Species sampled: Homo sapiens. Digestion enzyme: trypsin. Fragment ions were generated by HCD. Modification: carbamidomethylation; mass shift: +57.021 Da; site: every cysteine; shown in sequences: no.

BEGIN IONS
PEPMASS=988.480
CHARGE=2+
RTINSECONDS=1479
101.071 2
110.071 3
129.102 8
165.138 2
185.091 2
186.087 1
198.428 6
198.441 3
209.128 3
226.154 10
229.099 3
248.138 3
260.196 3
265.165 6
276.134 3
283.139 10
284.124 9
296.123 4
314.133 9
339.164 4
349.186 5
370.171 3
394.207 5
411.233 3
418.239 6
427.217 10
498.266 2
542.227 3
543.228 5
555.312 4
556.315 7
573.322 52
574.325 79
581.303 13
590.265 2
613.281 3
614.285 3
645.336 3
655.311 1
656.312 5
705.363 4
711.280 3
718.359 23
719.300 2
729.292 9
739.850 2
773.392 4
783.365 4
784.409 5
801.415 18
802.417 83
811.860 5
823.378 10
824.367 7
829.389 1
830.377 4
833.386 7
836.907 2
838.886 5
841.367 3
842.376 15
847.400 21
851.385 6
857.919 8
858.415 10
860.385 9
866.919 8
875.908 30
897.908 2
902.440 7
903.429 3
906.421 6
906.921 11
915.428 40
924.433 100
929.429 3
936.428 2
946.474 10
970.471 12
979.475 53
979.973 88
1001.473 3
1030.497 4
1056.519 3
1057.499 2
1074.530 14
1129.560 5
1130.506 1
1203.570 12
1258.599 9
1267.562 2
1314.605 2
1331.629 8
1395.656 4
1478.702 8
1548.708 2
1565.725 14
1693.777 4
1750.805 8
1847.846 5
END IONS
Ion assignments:
* 418.239 = y3 +RDK
* 581.303 = y4 +Y
* 718.359 = y5 +H
* 847.400 = y6 +E
* 946.474 = y7 +V
* 1074.530 = y8 +Q
* 1203.570 = y9 +E
* 1331.629 = y10 +Q
* 1478.702 = y11 +F
* 739.850 = y11++
* 1565.725 = y12 +S
* 783.365 = y12++
* 1693.777 = y13 +Q
* 1750.805 = y14 +G
* 875.908 = y14++
* 1847.846 = y15 +P
* 924.433 = y15++
* 226.154 = b2 +KP
* 411.233 = b4 +GQ
* 498.266 = b5 +S
* 645.336 = b6 +F
* 773.392 = b7 +Q
* 902.440 = b8 +E
* 1030.497 = b9 +Q
* 1129.560 = b10 +V
* 1258.599 = b11 +E
* 1395.656 = b12 +H
* 857.919 = b14++ +YR
* 915.428 = b15++ +D
* 129.102 = y1-H2O
* 829.389 = y6-H2O
* 830.377 = y6-NH3
* 1056.519 = y8-H2O
* 1057.499 = y8-NH3
* 1314.605 = y10-NH3
* 1548.708 = y12-NH3
* 838.886 = y13-NH3++
* 209.128 = b2-NH3
* 265.165 = b3-H2O
* 394.207 = b4-NH3
* 906.421 = b15-H2O++
* 906.921 = b15-NH3++
* 979.475 = precursor-H2O++
* 979.973 = precursor-NH3++
* 186.087 = internal-GQ
* 248.138 = internal-FQ-CO
* 276.134 = internal-FQ
* 283.139 = internal-PGQ
* 370.171 = internal-PGQS
* 101.071 = immonium Q
* 110.071 = immonium H
* 858.415 = b14++ 13C
Sequence: KPGQSFQEQVEHYRDK, 99%
Modified residues: none; Monoisotopic mass: 1974.9548 Da; Intensity explained: 58%; Cleavages seen: 15 of 15